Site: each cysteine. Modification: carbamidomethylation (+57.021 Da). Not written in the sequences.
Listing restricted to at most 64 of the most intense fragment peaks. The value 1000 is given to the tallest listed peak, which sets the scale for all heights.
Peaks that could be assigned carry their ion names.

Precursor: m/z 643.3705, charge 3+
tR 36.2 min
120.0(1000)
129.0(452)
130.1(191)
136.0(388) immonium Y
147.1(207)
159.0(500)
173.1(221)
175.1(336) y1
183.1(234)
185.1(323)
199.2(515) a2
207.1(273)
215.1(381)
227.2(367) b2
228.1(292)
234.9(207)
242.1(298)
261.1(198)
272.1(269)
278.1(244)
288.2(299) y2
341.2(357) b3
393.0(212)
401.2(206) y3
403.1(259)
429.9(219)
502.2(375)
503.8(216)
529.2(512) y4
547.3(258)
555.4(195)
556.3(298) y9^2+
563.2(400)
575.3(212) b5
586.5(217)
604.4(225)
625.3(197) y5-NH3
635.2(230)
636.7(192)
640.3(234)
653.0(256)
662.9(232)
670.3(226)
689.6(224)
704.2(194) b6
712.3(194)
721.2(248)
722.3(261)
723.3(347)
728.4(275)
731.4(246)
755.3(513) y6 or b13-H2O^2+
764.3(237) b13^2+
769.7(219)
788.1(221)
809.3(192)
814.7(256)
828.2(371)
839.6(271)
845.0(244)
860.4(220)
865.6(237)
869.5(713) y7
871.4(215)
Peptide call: LLNYAELNQNIIQLLR
Chance of being right: 99%
Monoisotopic mass: 1927.0891 Da | Error: +0.3 ppm | Matched intensity: 28% | Backbone bonds with an ion: 10 of 15 | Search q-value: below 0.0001 | Neutral mass: 1927.090 Da

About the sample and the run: Species in the dataset: Drosophila melanogaster and Homo sapiens. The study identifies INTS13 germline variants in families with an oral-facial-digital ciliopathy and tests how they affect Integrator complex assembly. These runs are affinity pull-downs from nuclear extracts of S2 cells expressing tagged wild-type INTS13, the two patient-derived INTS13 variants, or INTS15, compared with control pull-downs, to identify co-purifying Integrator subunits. Peptides were produced with trypsin as the protease. The instrument was Orbitrap Fusion. Fragment masses are of low resolution, good to about 0.5 m/z.